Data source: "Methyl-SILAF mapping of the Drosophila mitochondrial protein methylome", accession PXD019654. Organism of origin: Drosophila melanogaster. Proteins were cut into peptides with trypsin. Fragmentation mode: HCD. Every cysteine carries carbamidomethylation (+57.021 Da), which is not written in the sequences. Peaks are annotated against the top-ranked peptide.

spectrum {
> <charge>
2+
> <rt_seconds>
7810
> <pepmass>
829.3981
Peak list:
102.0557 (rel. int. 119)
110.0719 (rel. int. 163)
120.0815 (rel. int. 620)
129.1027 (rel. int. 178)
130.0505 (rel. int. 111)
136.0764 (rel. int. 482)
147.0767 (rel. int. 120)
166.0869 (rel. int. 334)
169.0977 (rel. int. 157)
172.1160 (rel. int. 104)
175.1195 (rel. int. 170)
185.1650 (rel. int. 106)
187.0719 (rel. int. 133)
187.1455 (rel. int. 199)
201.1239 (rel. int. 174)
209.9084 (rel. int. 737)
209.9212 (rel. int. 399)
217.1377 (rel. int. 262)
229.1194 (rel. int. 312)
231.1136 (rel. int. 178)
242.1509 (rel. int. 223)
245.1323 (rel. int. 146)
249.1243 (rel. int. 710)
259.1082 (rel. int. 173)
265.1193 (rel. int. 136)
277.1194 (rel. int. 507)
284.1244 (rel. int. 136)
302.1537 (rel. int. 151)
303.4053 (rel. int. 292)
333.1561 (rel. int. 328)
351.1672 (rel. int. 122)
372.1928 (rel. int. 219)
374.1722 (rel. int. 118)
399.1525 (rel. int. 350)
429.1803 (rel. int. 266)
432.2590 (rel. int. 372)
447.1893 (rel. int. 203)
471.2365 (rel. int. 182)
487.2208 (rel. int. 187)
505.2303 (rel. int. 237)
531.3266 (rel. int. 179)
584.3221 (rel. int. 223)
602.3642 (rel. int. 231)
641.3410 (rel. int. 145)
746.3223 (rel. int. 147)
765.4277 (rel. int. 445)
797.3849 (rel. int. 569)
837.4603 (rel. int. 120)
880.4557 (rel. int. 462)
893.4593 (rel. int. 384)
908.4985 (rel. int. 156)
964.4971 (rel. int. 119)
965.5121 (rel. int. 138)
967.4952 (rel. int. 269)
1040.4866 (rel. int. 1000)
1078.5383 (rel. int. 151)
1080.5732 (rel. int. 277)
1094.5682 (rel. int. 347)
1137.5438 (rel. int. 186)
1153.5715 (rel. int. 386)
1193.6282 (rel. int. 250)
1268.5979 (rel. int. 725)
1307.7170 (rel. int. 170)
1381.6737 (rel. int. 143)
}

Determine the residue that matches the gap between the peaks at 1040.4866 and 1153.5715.
It works out to 113.0849, which fits leucine or isoleucine (L/I) (residue mass 113.0841).

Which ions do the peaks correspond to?
y9 1040.4866, y11 1268.5979, a2 249.1243, imm(F) 120.0815, b2 277.1194, imm(Y) 136.0764, y8 880.4557, y7 765.4277, y10 1153.5715, y4 432.2590, int(ID) 229.1194, b4 505.2303, y6 602.3642, b3-H2O 372.1928, b4-H2O 487.2208, y5 531.3266, int(LS) 201.1239, b2-H2O 259.1082, y1 175.1195, y12 1381.6737, a1 102.0557

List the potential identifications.
EFIDICDYAVGLSR
Reliability: confident
Next best: none in contention